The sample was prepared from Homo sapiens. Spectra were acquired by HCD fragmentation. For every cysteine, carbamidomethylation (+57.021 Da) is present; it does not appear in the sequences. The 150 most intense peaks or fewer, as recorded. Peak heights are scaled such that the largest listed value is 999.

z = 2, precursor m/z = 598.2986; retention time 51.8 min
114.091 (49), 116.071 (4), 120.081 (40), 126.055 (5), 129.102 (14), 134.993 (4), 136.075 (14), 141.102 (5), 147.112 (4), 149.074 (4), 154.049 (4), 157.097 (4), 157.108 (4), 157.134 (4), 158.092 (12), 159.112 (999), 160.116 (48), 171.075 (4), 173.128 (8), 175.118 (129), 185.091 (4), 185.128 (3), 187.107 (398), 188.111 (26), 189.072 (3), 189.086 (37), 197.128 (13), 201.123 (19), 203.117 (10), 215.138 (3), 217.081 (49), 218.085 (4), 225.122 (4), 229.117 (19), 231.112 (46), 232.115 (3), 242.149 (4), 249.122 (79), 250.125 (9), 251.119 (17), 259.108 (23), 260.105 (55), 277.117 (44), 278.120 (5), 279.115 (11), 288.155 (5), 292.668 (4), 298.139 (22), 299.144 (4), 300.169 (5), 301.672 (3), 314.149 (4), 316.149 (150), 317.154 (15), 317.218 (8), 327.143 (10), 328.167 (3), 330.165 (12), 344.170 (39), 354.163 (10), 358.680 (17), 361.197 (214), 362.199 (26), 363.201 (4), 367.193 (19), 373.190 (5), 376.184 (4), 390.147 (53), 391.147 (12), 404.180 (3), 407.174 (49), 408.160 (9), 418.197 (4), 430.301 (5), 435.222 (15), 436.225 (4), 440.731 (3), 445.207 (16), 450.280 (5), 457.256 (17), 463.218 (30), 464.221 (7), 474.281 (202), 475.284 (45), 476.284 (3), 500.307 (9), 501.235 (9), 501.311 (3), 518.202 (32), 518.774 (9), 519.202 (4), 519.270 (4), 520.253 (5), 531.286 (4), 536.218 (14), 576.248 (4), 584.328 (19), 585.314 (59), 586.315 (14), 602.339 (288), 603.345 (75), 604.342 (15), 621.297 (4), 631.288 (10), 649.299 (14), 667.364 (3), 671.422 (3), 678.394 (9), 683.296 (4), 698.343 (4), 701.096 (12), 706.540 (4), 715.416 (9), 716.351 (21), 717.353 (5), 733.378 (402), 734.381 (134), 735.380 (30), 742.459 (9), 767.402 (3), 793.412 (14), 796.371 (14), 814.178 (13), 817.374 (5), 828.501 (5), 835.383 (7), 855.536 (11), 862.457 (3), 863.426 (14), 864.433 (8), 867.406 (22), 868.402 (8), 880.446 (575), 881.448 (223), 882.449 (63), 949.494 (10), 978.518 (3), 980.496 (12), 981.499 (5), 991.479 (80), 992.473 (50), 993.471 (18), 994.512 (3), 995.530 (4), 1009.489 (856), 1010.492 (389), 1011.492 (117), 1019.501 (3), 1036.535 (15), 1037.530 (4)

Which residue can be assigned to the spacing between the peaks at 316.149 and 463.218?
Difference 147.069, in line with phenylalanine (F) (residue mass 147.068).

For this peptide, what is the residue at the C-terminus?
R (arginine).

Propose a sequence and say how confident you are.
SVEFMQIWR (confident, 99%)

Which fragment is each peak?
immonium F at 120.08, y1-H2O at 157.11, y1-NH3 at 158.09, a2 at 159.11, a2+i at 160.12, y1 at 175.12, b2 at 187.11, b2+i at 188.11, int VE-CO at 201.12, int VE at 229.12, int QI at 242.15, int EF-CO at 249.12, int EF-CO+i at 250.13, int FM-CO at 251.12, int EF-H2O at 259.11, int MQ at 260.11, int EF at 277.12, int EF+i at 278.12, int FM at 279.12, a3 at 288.16, b3-H2O at 298.14, b3-H2O+i at 299.14, int IW at 300.17, y4^2 at 301.67, b3 at 316.15, b3+i at 317.15, y2-NH3 at 344.17, y5-NH3^2 at 358.68, y2 at 361.20, y2+i at 362.20, y2+2i at 363.20, y5^2 at 367.19, int MQI at 373.19, int VEF at 376.18, int EFM-H2O at 390.15, int EFM-H2O+i at 391.15, int FMQ at 407.17, int EFM at 408.16, a4 at 435.22, a4+i at 436.23, y6^2 at 440.73, b4-H2O at 445.21, y3-NH3 at 457.26, b4 at 463.22, b4+i at 464.22, y3 at 474.28, y3+i at 475.28, y3+2i at 476.28, int FMQI at 520.25, int EFMQ at 536.22, b5-H2O at 576.25, y4-H2O at 584.33, y4-NH3 at 585.31, y4-NH3+i at 586.32, y4 at 602.34, y4+i at 603.35, y5-NH3 at 716.35, y5-NH3+i at 717.35, y5 at 733.38, y5+i at 734.38, y5+2i at 735.38, y6-NH3 at 863.43, y6-NH3+i at 864.43, y6 at 880.45, y6+i at 881.45, y6+2i at 882.45, y7-H2O at 991.48, y7 at 1009.49, y7+i at 1010.49, y7+2i at 1011.49

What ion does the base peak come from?
m/z 159.112 is identified as a2, representing the first 2 residues (SV), charge 1+, minus CO.